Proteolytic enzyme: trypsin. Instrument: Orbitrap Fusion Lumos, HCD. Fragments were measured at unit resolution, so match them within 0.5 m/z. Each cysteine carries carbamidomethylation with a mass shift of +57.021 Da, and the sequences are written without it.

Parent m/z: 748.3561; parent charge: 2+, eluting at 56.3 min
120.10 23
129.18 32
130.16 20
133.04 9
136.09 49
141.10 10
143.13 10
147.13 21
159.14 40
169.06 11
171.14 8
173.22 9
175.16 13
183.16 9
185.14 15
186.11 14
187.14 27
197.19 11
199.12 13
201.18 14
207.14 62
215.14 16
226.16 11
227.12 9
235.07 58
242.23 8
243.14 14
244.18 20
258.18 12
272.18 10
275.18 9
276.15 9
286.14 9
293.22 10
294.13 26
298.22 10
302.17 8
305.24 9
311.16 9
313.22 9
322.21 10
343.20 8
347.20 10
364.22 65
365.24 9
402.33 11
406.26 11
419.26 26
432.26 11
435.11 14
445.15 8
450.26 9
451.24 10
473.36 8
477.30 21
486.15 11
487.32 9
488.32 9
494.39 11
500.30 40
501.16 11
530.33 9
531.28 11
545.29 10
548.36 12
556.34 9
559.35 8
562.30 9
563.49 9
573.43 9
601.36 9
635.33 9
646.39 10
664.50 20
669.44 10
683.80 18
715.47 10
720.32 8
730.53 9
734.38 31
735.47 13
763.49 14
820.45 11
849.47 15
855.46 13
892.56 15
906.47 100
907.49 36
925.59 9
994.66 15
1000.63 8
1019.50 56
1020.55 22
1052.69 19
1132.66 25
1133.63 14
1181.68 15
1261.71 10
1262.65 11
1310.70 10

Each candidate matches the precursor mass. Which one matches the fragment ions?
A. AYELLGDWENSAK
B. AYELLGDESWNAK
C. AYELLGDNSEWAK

A

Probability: 0.99
Fragment assignments:
| m/z | ion |
|---|---|
| 147.13 | y1 |
| 305.24 | y3 |
| 419.26 | y4 |
| 548.36 | y5 |
| 734.38 | y6 |
| 849.47 | y7 |
| 906.47 | y8 |
| 1019.50 | y9 |
| 1132.66 | y10 |
| 1261.71 | y11 |
| 235.07 | b2 |
| 364.22 | b3 |
| 477.30 | b4 |
| 129.18 | y1-H2O |
| 201.18 | y2-NH3 |
| 530.33 | y5-H2O |
| 531.28 | y5-NH3 |
| 207.14 | a2 |
| 562.30 | a5 |
| 136.09 | immonium Y |
| 159.14 | immonium W |
| 365.24 | b3 13C |
| 735.47 | y6 13C |
| 907.49 | y8 13C |
| 1020.55 | y9 13C |
| 1133.63 | y10 13C |